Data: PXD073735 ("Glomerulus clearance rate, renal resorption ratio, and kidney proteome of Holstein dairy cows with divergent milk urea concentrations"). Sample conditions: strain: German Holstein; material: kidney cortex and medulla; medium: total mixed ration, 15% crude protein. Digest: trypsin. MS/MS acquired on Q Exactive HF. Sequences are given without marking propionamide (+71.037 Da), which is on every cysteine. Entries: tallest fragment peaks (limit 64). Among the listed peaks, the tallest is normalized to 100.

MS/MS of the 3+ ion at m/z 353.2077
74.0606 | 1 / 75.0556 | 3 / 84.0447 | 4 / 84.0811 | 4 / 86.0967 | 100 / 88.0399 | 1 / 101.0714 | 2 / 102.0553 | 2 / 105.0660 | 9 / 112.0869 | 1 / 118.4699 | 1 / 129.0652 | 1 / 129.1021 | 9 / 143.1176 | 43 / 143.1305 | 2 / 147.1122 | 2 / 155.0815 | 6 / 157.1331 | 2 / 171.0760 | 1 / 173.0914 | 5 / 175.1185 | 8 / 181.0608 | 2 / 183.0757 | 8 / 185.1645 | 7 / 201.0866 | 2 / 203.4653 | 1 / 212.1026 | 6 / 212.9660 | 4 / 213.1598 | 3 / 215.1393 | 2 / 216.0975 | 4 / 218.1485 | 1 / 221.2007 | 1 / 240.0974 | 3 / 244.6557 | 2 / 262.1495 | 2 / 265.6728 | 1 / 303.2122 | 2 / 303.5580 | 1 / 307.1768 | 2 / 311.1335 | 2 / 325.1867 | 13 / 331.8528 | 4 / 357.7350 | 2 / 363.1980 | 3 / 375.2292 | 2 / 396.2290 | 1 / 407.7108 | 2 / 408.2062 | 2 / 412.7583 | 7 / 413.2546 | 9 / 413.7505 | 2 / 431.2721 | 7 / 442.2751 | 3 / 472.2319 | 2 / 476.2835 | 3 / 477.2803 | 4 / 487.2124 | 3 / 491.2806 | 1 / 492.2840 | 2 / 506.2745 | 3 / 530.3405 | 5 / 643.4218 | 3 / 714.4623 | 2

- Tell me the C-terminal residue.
  The residue is arginine (R).

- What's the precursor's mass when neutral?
  1056.601 Da, from (m/z − 1.00728) × 3.

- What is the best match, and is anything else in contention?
  1) SQQALVQKR - 0.99

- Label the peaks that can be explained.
  175.12 is y1+; 303.21 is y2+; 431.27 is y3+; 530.34 is y4+; 265.67 is y4++; 643.42 is y5+; 714.46 is y6+; 357.74 is y6++; 216.10 is b2+; 413.25 is y7-NH3++; 477.28 is y8-NH3++; 185.16 is LV-CO internal; 213.16 is LV internal; 84.04 is immonium Q-NH3; 84.08 is immonium K-NH3; 86.10 is immonium L/I; 101.07 is immonium Q; 112.09 is immonium R-NH3

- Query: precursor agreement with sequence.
  Expected m/z 353.2086; deviation -2.6 ppm.

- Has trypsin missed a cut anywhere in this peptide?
  The chain stayed uncut after K8, which makes 1.

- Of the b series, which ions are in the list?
  b2.